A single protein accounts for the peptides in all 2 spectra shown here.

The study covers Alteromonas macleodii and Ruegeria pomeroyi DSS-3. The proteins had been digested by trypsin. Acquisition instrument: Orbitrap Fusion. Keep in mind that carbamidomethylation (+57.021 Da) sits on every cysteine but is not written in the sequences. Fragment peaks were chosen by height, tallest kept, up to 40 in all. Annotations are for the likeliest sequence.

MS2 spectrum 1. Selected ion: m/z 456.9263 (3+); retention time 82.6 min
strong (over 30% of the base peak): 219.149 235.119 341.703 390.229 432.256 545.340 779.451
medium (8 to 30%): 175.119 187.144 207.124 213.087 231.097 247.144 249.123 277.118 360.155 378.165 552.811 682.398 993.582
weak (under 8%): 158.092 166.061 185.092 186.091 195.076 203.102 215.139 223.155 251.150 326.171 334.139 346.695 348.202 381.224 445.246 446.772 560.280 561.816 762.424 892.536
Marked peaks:
y1+	175.119
y4+	432.256
y5+	545.340
y6+	682.398
y6++	341.703
y7+	779.451
y7++	390.229
y8+	892.536
y8++	446.772
y9+	993.582
y10++	561.816
b2+	247.144
y1-NH3+	158.092
y7-NH3+	762.424
y7-H2O++	381.224
y10-H2O++	552.811
a2+	219.149
int(TL-CO)	187.144
int(ET-CO)	203.102
int(PH-CO)	207.124
int(ET-H2O)	213.087
int(TL)	215.139
int(HL-CO)	223.155
int(ET)	231.097
int(PH)	235.119
int(FE-CO)	249.123
int(HL)	251.150
int(FE)	277.118
int(LPH)	348.202
int(FET-H2O)	360.155
int(FET)	378.165
Best candidate: VFETLPHLGTVR (99%)

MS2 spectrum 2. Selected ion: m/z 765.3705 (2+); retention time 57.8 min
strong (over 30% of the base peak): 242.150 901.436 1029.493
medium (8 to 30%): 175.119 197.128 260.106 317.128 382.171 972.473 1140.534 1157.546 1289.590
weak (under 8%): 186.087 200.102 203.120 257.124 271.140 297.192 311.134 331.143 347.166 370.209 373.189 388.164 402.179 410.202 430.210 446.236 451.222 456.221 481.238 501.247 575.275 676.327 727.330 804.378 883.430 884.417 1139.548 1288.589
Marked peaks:
y1+	175.119
y3+	347.166
y4+	446.236
y5+	575.275
y6+	676.327
y8+	804.378
y9+	901.436
y9++	451.222
y10+	972.473
y11+	1029.493
y12+	1157.546
y13+	1288.589
b3+	242.150
b4+	373.189
b5+	501.247
y9-H2O+	883.430
y9-NH3+	884.417
y12-H2O+	1139.548
y12-NH3+	1140.534
int(QG)	186.087
int(QGA)	257.124
int(MQ)	260.106
int(MQG)	317.128
int(MQGA)	388.164
int(AVMQ)	430.210
y13+ isotope	1289.590
Best candidate: AAVMQGAPGATEVGDR (99%)

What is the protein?
UDP-N-acetylmuramoyl-L-alanyl-D-glutamate--2,6-diaminopimelate ligase (murE, Q5LU76, Ruegeria pomeroyi).

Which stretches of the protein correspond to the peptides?
VFETLPHLGTVR (325-336), AAVMQGAPGATEVGDR (423-438).

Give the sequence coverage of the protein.
Of the 493 residues in the protein, the peptides cover 28, or 6%.